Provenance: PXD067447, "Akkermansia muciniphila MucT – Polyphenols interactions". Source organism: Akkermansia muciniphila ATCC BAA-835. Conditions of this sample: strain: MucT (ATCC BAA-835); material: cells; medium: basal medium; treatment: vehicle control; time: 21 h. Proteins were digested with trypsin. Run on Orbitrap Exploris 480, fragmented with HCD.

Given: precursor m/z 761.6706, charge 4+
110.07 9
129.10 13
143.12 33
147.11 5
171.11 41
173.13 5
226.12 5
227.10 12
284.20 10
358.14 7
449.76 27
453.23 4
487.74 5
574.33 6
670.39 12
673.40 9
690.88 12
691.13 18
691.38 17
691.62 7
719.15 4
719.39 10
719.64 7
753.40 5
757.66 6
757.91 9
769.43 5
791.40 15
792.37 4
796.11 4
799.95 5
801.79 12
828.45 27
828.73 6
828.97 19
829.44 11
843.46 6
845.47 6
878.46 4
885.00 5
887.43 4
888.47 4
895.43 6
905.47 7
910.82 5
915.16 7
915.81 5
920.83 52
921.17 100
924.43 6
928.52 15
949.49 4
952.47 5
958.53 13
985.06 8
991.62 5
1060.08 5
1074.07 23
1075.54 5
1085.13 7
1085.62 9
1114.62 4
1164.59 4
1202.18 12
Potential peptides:
1) AVLPEMPHSIISIGGTTPKTGIEAGRPVSK, 99%
PTMs: none | Mass error: -0.1 ppm | Matched intensity: 61% | Bonds covered: 15 of 29 | Source protein: Biotin/lipoyl attachment domain-containing protein (Amuc_0947, B2UQP4) | Protein's organism: Akkermansia muciniphila | Observed mass: 3042.653 Da | Stretches of unproven order: A1-V2, P4-E5, S9-I10, G15-T17, P18-K19, T20-I22, E23-S29
Assignments:
921.17	y27+++ iso1
920.83	y27+++
171.11	b2
143.12	a2
828.45	y17++
691.13	y27++++ iso1
691.38	y27++++ iso2
928.52	y19++
958.53	y28+++
129.10	y1-H2O
1202.18	y24++
670.39	y13++
690.88	y27++++
801.79	y24+++
284.20	b3
110.07	imm. H
985.06	y20++
1085.13	y22++
358.14	internal PEM
845.47	y25+++
843.46	y8
799.95	y16++
885.00	y18++
147.11	y1
769.43	y23+++
1114.62	y11